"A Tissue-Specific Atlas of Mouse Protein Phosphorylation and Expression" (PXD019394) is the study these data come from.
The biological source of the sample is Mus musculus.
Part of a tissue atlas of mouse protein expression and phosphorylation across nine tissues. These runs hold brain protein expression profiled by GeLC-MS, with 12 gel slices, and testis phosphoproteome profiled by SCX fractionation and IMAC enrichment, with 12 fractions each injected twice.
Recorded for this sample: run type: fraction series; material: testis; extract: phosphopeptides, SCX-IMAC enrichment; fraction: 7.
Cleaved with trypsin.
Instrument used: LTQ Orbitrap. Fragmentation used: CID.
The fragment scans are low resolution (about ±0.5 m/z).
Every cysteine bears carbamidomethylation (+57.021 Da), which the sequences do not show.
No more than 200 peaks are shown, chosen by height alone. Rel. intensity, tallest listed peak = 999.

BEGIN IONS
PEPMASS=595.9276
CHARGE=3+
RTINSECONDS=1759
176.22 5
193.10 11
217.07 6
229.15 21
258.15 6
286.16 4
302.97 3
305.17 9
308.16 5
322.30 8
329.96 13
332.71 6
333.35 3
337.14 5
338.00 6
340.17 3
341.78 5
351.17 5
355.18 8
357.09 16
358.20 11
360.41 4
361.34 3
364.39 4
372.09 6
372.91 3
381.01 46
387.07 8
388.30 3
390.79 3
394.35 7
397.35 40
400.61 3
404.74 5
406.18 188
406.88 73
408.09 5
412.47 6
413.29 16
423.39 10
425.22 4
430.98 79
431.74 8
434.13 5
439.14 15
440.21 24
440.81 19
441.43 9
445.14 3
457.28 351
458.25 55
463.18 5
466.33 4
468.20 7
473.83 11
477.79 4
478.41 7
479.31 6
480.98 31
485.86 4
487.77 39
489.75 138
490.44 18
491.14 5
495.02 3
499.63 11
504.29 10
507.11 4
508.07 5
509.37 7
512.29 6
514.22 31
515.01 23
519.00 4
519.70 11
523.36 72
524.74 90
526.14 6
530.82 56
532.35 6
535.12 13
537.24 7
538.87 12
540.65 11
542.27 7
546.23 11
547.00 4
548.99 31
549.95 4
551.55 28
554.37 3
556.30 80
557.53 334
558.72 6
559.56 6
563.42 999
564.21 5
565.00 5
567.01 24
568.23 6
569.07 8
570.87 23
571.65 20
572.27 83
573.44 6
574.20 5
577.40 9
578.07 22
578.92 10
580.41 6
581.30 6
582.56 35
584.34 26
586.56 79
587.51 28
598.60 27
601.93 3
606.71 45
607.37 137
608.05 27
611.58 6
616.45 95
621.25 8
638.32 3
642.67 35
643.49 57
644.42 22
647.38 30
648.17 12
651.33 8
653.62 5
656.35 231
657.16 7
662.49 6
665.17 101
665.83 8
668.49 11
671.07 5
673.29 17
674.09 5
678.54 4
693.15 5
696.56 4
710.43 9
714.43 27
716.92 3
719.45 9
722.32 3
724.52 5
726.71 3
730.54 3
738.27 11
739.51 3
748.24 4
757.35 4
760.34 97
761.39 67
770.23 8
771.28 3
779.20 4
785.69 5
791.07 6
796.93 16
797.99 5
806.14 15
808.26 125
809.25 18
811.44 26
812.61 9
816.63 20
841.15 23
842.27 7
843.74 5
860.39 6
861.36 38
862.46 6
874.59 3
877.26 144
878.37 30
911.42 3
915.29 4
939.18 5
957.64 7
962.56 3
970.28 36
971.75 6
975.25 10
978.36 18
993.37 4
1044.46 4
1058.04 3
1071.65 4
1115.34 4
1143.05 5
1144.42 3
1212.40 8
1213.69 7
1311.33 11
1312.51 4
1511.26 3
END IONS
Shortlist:
  RNSSS(ph)PVS(ph)PASVPGQR (weak)
  RNSS(ph)SPVS(ph)PASVPGQR (weak)
  RNS(ph)SSPVS(ph)PASVPGQR (very weak)
Source protein: Probable E3 ubiquitin-protein ligase IRF2BPL (Irf2bpl, Q8K3X4); Protein's organism: Mus musculus; Observed mass: 1784.761 Da
Explained peaks, assuming the first: 229.15 y4++ | 397.35 y8-H2O++ | 406.18 y8++ | 440.21 y4-NH3+ | 457.28 y4+ | 458.25 y4+ isotope | 487.77 b9-H3PO4++ | 489.75 y9++ | 514.22 b5-H3PO4+ | 523.36 b10-H3PO4++ | 556.30 y5+ | 563.42 precursor-H3PO4+++ | 567.01 b11-H3PO4++ | 572.27 b10++ | 606.71 b11-H2O++ | 616.45 b12-H3PO4++ | 643.49 y6+ | 644.42 y6+ isotope | 656.35 b12-H2O++ | 665.17 b12++ or b13-H3PO4++ | 714.43 y7+ | 808.26 b7+ | 809.25 b7+ isotope | 811.44 y8+ | 812.61 y8+ isotope | 877.26 b8-H3PO4+ | 878.37 b8-H3PO4+ isotope